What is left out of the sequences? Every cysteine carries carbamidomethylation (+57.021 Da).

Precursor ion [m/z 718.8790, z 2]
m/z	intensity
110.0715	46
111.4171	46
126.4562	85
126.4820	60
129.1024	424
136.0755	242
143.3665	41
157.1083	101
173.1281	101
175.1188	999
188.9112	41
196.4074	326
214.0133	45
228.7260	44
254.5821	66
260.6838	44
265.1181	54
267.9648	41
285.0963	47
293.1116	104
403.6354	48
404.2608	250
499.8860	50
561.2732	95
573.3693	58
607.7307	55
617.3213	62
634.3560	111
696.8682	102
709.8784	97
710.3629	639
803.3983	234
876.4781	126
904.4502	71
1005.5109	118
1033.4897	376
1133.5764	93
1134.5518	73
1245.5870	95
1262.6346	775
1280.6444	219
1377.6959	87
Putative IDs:
- RFQELETETKR | very high
Formula: C61H101N19O21
Precursor mass error: +1.0 ppm
Explained intensity: 65%
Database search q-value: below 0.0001
Protein: RVS167 protein (SMACR_07517, A0A8S8ZZY2)
Location: 38-48
Species: Sordaria macrospora
Observed mass: 1435.743 Da
Explained peaks:
175.1188  y1
404.2608  y3
634.3560  y5
876.4781  y7
1005.5109  y8
1133.5764  y9
1280.6444  y10
561.2732  b4
803.3983  b6
904.4502  b7
1033.4897  b8
1134.5518  b9
1262.6346  b10
157.1083  y1-H2O
617.3213  y5-NH3
709.8784  p-H2O++
710.3629  p-NH3++

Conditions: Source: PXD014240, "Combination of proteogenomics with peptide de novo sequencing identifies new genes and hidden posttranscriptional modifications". Sampled organism(s): Sordaria macrospora. Sample details: strain: R19027 (wild type); genotype: wild type; genome: PRJNA391581; material: mycelium; time: 7 days; medium: BMM liquid medium; method: trypsin digestion, pH 8. Proteolysis was carried out with trypsin.